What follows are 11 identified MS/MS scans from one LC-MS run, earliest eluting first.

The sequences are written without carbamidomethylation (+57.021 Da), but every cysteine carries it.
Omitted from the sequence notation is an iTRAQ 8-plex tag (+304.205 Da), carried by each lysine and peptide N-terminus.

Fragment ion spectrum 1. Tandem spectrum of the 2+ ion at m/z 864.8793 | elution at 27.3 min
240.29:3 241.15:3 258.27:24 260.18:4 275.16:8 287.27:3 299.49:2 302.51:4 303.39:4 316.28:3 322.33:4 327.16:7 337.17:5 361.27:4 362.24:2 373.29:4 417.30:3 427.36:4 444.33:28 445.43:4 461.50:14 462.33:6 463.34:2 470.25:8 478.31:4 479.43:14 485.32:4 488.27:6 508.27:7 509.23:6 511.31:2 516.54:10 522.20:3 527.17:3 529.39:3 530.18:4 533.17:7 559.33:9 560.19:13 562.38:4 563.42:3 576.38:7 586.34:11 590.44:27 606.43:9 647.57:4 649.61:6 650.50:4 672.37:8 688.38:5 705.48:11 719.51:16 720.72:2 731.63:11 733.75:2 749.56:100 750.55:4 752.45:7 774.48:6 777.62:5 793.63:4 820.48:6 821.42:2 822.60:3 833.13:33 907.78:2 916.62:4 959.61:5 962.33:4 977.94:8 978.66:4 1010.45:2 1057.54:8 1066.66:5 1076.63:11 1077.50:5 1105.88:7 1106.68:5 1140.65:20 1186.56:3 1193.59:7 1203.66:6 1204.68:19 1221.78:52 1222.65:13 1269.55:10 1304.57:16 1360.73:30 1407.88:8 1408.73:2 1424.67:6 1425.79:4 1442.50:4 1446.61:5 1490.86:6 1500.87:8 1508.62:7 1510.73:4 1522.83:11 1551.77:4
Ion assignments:
  322.33 y2
  508.27 y4
  752.45 y6
  1010.45 y8
  461.50 b2
  590.44 b3
  719.51 b4
  1221.78 b8
  1407.88 b10
  606.43 y5-17
  959.61 b6-18
  1203.66 b8-18
  1222.65 b8 iso1
  1408.73 b10 iso1
Peptide call: GVEEEEEDGEM[+15.9949]R
Reliability: firm, 98%
Monoisotopic mass: 1727.7463 Da | Explained intensity: 20% | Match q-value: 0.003 | Protein match: Small nuclear ribonucleoprotein F (Snrpf, A6IFZ1)

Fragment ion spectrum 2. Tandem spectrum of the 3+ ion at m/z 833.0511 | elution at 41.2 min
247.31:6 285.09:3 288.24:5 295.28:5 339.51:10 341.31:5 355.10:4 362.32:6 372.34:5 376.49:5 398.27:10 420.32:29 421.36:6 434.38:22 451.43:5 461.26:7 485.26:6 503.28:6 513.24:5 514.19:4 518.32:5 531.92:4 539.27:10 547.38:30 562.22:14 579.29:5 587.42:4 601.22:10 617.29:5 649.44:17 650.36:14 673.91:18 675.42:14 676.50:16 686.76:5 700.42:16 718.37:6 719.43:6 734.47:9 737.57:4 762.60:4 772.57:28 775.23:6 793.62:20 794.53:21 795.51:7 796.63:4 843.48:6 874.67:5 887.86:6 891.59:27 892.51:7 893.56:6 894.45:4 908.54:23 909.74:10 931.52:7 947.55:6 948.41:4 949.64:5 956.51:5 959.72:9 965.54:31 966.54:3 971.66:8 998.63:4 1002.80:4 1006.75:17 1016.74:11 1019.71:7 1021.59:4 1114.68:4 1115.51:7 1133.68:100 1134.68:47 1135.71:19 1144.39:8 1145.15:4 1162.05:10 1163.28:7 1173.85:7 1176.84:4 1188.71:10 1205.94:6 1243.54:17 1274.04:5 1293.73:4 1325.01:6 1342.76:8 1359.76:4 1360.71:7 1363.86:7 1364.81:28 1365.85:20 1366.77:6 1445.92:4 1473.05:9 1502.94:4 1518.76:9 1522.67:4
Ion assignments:
  288.24 y2
  562.22 y4
  649.44 y5
  793.62 y7
  908.54 y8
  965.54 y9
  1133.68 y11
  434.38 b1
  547.38 b2
  675.42 b3
  762.60 b4
  891.59 b5
  1006.75 b6
  1293.73 b9
  1364.81 b10
  1162.05 b20(2+)
  719.43 y6-17
  947.55 y9-18
  959.72 b17-18(2+)
  734.47 a4
  892.51 b5 iso1
  948.41 y9-18 iso1
  966.54 y9 iso1
  1134.68 y11 iso1
  1365.85 b10 iso1
Peptide call: EIQSEDEGTAPAGDGSSCNIR
Reliability: firm, 99%
Monoisotopic mass: 2496.1341 Da | Explained intensity: 46% | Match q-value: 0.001 | Protein match: HEXIM P-TEFb complex subunit 2 (Hexim2, A6HJQ2)

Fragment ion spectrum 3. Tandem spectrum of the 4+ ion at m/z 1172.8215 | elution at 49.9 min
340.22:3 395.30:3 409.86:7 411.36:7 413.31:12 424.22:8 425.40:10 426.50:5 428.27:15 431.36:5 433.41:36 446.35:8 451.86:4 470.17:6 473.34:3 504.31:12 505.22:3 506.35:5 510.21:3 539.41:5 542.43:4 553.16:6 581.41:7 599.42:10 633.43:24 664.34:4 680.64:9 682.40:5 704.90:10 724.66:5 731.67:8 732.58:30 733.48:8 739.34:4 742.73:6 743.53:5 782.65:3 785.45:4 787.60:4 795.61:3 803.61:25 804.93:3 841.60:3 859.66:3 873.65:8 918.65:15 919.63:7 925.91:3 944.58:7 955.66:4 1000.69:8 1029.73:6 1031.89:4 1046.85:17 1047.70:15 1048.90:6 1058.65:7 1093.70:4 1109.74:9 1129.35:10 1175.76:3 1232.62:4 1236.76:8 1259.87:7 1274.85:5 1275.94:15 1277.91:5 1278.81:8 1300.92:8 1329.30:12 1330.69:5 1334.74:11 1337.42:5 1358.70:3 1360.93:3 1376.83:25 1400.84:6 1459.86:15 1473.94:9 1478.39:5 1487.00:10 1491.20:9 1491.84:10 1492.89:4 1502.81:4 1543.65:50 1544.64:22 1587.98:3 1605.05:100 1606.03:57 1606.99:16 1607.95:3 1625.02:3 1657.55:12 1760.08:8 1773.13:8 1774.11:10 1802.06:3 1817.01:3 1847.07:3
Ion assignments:
  724.66 y4
  1760.08 y10
  1129.35 y15(2+)
  1337.42 y19(2+)
  433.41 b1
  504.31 b2
  633.43 b3
  732.58 b4
  803.61 b5
  918.65 b6
  1376.83 b10
  1491.84 b11
  1605.05 b12
  1773.13 b14
  1029.73 b7-17
  1473.94 b11-18
  1587.98 b12-17
  505.22 b2 iso1
  733.48 b4 iso1
  919.63 b6 iso1
  1492.89 b11 iso1
  1606.03 b12 iso1
  1774.11 b14 iso1
Peptide call: QAEVADQQTTDLPAENGETENQSPASEEEKEAKSD
Reliability: firm, 99%
Monoisotopic mass: 4687.2625 Da | Explained intensity: 43% | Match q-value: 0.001 | Protein match: High-mobility group nucleosome binding domain 1 (Hmgn1, Q5U1W8)

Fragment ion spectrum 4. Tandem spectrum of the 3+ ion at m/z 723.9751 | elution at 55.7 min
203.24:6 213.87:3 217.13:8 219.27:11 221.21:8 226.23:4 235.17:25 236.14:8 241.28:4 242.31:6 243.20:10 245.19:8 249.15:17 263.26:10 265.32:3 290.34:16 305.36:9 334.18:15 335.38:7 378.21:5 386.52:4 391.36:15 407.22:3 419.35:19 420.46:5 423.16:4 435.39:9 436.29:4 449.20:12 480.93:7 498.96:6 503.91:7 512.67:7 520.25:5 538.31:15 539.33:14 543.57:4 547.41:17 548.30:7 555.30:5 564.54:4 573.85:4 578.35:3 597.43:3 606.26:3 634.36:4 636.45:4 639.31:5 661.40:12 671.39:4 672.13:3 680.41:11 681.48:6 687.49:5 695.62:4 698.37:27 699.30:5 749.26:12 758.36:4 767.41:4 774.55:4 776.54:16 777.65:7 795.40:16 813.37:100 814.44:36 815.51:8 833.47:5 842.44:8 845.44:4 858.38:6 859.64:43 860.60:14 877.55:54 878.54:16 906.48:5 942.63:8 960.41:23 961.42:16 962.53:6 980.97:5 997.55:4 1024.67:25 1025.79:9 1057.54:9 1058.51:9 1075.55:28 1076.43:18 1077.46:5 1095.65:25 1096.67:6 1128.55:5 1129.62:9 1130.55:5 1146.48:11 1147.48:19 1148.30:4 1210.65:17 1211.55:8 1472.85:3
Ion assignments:
  290.34 y2
  538.31 y4
  698.37 y5
  813.37 y6
  407.22 y6(2+)
  960.41 y7
  480.93 y7(2+)
  1075.55 y8
  1146.48 y9
  573.85 y9(2+)
  419.35 b1
  547.41 b2
  661.40 b3
  776.54 b4
  877.55 b5
  1024.67 b6
  1095.65 b7
  1210.65 b8
  1472.85 b10
  680.41 y5-18
  795.40 y6-18
  1058.51 y8-17
  1128.55 y9-18
  859.64 b5-18
  391.36 y3 or a1
  420.46 b1 iso1
  681.48 y5-18 iso1
  699.30 y5 iso1
  777.65 b4 iso1
  814.44 y6 iso1
  860.60 b5-18 iso1
  878.54 b5 iso1
  961.42 y7 iso1
  1025.79 b6 iso1
  1076.43 y8 iso1
  1096.67 b7 iso1
  1211.55 b8 iso1
Peptide call: NQNDTFADFDCM[+15.9949]TDR
Reliability: firm, 99%
Monoisotopic mass: 2168.9046 Da | Explained intensity: 61% | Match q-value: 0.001 | Protein match: Family with sequence similarity 135, member A (Fam135a, A0A8I5ZQV8)

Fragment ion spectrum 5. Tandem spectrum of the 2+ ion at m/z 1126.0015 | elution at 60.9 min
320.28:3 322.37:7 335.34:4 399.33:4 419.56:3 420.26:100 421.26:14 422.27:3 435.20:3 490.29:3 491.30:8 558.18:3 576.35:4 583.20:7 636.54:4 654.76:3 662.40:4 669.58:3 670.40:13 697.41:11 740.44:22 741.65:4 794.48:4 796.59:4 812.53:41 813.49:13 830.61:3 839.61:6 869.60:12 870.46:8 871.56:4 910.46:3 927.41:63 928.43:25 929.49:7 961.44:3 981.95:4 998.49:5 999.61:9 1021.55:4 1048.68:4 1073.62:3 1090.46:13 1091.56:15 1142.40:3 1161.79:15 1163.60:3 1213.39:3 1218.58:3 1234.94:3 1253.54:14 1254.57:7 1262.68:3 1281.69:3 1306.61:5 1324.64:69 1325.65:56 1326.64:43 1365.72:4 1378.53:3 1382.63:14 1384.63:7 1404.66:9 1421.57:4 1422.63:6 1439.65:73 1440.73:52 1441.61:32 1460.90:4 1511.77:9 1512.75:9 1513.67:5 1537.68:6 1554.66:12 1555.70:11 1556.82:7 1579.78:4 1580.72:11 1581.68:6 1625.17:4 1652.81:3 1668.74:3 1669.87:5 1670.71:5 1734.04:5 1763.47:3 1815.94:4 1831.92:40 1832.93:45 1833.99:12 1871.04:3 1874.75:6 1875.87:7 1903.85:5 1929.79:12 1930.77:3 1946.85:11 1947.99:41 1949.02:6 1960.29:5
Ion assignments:
  490.29 y4
  740.44 y6
  869.60 y7
  435.20 y7(2+)
  998.49 y8
  1324.64 y10
  1439.65 y11
  1554.66 y12
  1668.74 y13
  1831.92 y14
  420.26 b1
  583.20 b2
  697.41 b3
  812.53 b4
  927.41 b5
  1090.46 b6
  1253.54 b7
  1382.63 b8
  1511.77 b9
  1874.75 b12
  1306.61 y10-18
  1421.57 y11-18
  1422.63 y11-17
  1537.68 y12-17
  794.48 b4-18
  910.46 b5-17
  1580.72 b10-18
  421.26 b1 iso1
  813.49 b4 iso1
  870.46 y7 iso1
  928.43 b5 iso1
  1254.57 b7 iso1
  1325.65 y10 iso1
  1440.73 y11 iso1
  1512.75 b9 iso1
  1555.70 y12 iso1
  1832.93 y14 iso1
  1875.87 b12 iso1
Peptide call: DYNDDYYEESYLTTR
Reliability: firm, 99%
Monoisotopic mass: 2249.9907 Da | Explained intensity: 65% | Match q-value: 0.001 | Protein match: Emerin (Emd, Q63190)

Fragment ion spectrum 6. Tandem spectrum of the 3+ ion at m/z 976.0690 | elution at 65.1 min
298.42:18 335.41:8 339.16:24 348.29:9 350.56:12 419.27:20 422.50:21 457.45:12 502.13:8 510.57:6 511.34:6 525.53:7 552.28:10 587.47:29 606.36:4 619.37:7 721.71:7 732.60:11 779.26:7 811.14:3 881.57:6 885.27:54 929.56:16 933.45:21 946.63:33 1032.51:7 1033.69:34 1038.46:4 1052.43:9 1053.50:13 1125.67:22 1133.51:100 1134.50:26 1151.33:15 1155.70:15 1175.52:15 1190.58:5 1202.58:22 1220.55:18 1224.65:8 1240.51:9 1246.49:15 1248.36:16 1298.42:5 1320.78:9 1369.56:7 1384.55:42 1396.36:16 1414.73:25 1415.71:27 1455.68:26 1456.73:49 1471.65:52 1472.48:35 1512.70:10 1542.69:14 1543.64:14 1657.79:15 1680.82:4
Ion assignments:
  335.41 y2
  885.27 y6
  1032.51 y7
  1133.51 y8
  1246.49 y9
  1414.73 y11
  1471.65 y12
  1542.69 y13
  606.36 b3
  1384.55 b10
  1455.68 b11
  1512.70 b12
  1680.82 b14
  1134.50 y8 iso1
  1415.71 y11 iso1
  1472.48 y12 iso1
  1543.64 y13 iso1
Peptide call: GEDGM[+15.9949]CM[+15.9949]GPLAGPALTFDDCCCR
Reliability: good, 90%
Monoisotopic mass: 2925.1837 Da | Explained intensity: 44% | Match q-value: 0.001

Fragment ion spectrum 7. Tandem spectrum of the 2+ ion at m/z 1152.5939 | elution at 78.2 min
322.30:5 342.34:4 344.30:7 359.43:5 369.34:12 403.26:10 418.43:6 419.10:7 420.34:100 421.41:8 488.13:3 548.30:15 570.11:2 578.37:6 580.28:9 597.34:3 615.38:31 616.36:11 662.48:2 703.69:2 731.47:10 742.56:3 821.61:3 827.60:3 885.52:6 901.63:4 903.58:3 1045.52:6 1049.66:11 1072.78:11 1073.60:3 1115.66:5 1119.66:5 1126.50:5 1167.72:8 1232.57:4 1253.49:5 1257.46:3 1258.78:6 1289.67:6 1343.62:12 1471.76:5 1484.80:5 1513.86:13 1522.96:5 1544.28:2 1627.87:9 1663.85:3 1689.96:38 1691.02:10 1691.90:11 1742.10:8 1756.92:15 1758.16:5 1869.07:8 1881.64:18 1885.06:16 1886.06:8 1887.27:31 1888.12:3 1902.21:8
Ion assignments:
  403.26 y3
  615.38 y5
  901.63 y8
  1232.57 y11
  1756.92 y16
  1885.06 y17
  420.34 b1
  548.30 b2
  1072.78 b7
  1689.96 b13
  1902.21 b15
  597.34 y5-18
  1343.62 y12-17
  821.61 y15-18(2+)
  827.60 b5-18
  1115.66 a8
  421.41 b1 iso1
  616.36 y5 iso1
  1073.60 b7 iso1
  1691.02 b13 iso1
  1886.06 y17 iso1
Peptide call: DQPSLVQAIFNGDPDEVR
Reliability: good, 90%
Monoisotopic mass: 2303.1700 Da | Explained intensity: 54% | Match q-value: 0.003 | Protein match: Serine/threonine-protein phosphatase 6 regulatory ankyrin repeat subunit A (Ankrd28, A0A8I5ZRD0)

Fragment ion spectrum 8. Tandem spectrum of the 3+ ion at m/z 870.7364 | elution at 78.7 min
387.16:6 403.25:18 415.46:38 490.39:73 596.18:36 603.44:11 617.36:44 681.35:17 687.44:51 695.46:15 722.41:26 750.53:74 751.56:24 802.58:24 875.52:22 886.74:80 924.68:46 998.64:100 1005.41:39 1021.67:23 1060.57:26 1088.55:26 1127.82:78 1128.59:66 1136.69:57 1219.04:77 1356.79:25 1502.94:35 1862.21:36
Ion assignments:
  490.39 y6
  603.44 y7
  750.53 y8
  924.68 y10
  681.35 b3
  998.64 b6
  1127.82 b7
  1219.04 b21(2+)
  1021.67 y11-18
  751.56 y8 iso1
Peptide call: CESGFIEEVTDDSSFLGGGGSR
Reliability: good, 90%
Monoisotopic mass: 2609.1858 Da | Explained intensity: 44% | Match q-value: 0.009 | Protein match: Ring finger protein 115 (Rnf115, D3ZB96)

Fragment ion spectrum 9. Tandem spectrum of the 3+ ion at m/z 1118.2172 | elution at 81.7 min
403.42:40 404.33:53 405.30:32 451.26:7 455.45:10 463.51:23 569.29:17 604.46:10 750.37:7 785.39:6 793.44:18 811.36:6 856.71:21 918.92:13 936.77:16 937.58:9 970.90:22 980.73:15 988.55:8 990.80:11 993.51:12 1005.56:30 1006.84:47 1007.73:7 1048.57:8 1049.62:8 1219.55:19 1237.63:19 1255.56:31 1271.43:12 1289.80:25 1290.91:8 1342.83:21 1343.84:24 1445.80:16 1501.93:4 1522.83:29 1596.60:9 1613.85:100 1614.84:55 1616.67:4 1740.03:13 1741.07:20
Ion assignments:
  451.26 y1
  1740.03 y14
  404.33 b1
  1613.85 b11
  988.55 y7-18
  1237.63 y9-17
  1006.84 b15(2+) or y7
  1614.84 b11 iso1
Peptide call: VM[+15.9949]DESM[+15.9949]NLEDIPDSVSTFANEVAAK
Reliability: good, 90%
Monoisotopic mass: 3351.6312 Da | Explained intensity: 35% | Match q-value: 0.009 | Protein match: A-kinase anchor protein SPHKAP (Sphkap, P0C6C0)

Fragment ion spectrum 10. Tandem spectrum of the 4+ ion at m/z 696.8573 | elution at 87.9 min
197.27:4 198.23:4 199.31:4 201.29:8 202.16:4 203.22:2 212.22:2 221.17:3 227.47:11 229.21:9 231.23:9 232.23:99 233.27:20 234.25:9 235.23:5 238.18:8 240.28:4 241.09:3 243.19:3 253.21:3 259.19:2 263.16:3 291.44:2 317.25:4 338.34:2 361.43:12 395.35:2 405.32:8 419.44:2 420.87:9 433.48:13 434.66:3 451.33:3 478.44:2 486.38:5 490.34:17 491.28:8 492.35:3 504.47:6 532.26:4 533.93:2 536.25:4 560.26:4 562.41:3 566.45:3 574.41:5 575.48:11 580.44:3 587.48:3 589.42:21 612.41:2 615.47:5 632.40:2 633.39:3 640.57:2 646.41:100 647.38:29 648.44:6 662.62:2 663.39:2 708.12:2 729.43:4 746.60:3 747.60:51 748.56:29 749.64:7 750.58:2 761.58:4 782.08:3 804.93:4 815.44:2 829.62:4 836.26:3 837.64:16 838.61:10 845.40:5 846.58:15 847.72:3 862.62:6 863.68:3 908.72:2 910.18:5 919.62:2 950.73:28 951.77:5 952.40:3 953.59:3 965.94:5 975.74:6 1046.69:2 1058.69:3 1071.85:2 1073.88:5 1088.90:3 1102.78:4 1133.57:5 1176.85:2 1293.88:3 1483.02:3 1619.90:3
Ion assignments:
  232.23 y2
  361.43 y3
  490.34 y4
  589.42 y5
  646.41 y6
  846.58 y8
  804.93 y15(2+)
  433.48 b1
  504.47 b2
  575.48 b3
  837.64 b5
  950.73 b6
  405.32 a1
  747.60 y7 or y14(2+)
  434.66 b1 iso1
  647.38 y6 iso1
  838.61 b5 iso1
  847.72 y8 iso1
  951.77 b6 iso1
Peptide call: QAADM[+15.9949]ILLDDNFASIVTGVEEGR
Reliability: firm, 99%
Monoisotopic mass: 2783.3954 Da | Explained intensity: 56% | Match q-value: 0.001

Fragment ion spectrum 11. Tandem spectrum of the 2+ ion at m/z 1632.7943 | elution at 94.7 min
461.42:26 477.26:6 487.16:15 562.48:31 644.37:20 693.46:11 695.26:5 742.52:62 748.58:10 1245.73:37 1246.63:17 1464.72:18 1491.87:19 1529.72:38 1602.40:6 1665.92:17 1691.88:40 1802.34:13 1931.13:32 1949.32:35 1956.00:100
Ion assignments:
  644.37 y5
  1245.73 y10
  1691.88 y14
  1956.00 y16
  562.48 b3
  487.16 b2-18
  1931.13 b15-18
  477.26 a2
  1246.63 y10 iso1
Peptide call: TVGM[+15.9949]VAGDEETYEVFAELFDPVIQER
Reliability: good, 90%
Monoisotopic mass: 3263.5851 Da | Explained intensity: 53% | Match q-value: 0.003 | Protein match: Creatine kinase U-type, mitochondrial (Ckmt1, P25809)

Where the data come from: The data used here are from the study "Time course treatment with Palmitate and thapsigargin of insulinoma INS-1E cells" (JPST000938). The sample was obtained from Rattus rattus. Sample conditions: material: INS-1E insulinoma cells; strain: INS-1E. Digestion enzyme: trypsin. Fragmentation: CID; instrument: LTQ Orbitrap Velos. Fragment tolerance: 0.5 m/z.